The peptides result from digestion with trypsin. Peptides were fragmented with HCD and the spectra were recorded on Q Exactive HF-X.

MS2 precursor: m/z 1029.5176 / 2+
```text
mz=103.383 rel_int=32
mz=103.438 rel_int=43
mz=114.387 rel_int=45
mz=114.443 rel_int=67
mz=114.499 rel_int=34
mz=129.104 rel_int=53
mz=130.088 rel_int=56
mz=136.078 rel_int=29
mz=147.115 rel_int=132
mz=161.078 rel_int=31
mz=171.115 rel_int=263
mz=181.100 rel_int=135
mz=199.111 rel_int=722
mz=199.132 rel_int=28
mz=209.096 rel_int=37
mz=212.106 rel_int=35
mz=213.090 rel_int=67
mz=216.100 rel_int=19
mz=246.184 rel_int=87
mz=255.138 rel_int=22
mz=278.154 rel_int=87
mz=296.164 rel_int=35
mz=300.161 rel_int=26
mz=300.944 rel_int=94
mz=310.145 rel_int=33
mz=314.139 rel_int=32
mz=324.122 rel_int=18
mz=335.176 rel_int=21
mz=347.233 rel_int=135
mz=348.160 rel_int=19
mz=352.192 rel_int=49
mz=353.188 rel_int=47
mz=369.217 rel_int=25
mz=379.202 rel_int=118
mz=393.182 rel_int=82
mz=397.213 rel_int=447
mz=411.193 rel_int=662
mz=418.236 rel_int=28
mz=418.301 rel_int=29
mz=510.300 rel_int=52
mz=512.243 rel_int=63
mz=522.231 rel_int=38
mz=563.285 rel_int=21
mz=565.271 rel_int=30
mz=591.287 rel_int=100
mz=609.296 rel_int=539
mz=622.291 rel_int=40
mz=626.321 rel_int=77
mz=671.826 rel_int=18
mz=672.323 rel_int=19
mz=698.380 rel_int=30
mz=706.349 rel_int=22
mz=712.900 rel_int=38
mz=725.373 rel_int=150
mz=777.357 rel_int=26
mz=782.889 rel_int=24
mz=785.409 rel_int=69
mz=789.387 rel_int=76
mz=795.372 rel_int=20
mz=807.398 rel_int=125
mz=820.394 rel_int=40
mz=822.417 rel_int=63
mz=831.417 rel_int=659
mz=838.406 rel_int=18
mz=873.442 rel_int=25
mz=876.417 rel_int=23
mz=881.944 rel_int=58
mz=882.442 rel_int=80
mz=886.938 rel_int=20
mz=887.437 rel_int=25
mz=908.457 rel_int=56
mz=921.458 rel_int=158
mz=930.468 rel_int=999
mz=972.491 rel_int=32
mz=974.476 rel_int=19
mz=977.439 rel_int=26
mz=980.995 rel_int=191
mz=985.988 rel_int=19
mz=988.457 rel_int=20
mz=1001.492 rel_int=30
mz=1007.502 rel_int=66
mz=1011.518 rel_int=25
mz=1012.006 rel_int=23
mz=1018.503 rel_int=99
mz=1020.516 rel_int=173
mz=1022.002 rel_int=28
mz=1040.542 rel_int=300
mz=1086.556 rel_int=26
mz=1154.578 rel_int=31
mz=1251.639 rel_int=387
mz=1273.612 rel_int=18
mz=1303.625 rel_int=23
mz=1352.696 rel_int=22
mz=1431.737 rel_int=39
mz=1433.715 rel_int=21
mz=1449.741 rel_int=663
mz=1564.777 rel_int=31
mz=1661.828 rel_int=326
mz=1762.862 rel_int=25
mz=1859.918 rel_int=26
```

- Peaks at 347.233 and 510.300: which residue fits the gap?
  The two peaks differ by 163.067; this matches tyrosine (Y), residue mass 163.063.

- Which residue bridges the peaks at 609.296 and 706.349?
  Spacing 97.053 -> proline (P), residue mass 97.053.

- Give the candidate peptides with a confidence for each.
  1. PTPTPDPTPNPGTSSTYTVK (99%)

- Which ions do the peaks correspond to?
  - y1 +K, 147.115
- y2 +V, 246.184
- y3 +T, 347.233
- y4 +Y, 510.300
- y6 +ST, 698.380
- y7 +S, 785.409
- y10 +PGT, 1040.542
- y11 +N, 1154.578
- y12 +P, 1251.639
- y12++, 626.321
- y13 +T, 1352.696
- y14 +P, 1449.741
- y14++, 725.373
- y15 +D, 1564.777
- y15++, 782.889
- y16 +P, 1661.828
- y16++, 831.417
- y17 +T, 1762.862
- y17++, 881.944
- y18 +P, 1859.918
- y18++, 930.468
- y19++ +T, 980.995
- b2 +PT, 199.111
- b3 +P, 296.164
- b4 +T, 397.213
- b6 +PD, 609.296
- b7 +P, 706.349
- b8 +T, 807.398
- b10 +PN, 1018.503
- b13 +PGT, 1273.612
- y1-H2O, 129.104
- y1-NH3, 130.088
- y14-H2O, 1431.737
- y16-H2O++, 822.417
- y18-H2O++, 921.458
- y19-NH3++, 972.491
- b2-H2O, 181.100
- b3-H2O, 278.154
- b4-H2O, 379.202
- b6-H2O, 591.287
- b8-H2O, 789.387
- a2, 171.115
- a4, 369.217
- precursor-H2O++, 1020.516
- internal PN, 212.106
- internal PD, 213.090
- internal TPT, 300.161
- internal PDP, 310.145
- internal TPD, 314.139
- internal PTPD, 411.193
- internal PDPTPN, 622.291
- Imm-Y, 136.078
- y17++ iso1, 882.442